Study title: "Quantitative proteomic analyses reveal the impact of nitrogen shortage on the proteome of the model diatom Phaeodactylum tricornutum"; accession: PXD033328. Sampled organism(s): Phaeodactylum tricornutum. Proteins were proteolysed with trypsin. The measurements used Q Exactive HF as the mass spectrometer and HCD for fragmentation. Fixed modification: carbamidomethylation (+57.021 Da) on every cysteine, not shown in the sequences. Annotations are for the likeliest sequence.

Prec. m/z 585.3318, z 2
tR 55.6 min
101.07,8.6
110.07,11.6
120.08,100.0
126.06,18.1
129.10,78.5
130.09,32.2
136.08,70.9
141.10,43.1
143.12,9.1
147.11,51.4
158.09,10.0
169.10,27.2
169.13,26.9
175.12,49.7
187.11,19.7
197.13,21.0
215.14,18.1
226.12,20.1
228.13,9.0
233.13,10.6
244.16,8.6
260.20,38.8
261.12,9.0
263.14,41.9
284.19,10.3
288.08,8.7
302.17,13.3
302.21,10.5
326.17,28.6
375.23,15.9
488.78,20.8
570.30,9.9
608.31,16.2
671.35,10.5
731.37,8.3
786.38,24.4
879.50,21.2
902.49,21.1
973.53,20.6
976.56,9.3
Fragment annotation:
* 147.11 = y1 +K
* 260.20 = y2 +L
* 375.23 = y3 +D
* 902.49 = y8
* 973.53 = y9 +A
* 197.13 = b2 +VP
* 129.10 = y1-H2O
* 130.09 = y1-NH3
* 169.13 = a2
* 226.12 = int PAG
* 326.17 = int PID
* 136.08 = Imm-Y
What it could be:
  VPAGPYPIDLK: 99%
Formula: C56H88N12O15
Calculated monoisotopic mass: 1168.6492 Da
Error: -0.1 ppm
From protein: Uncharacterized protein (PHATRDRAFT_49509, B7GAU8)
Species: Phaeodactylum tricornutum
Neutral mass: 1168.649 Da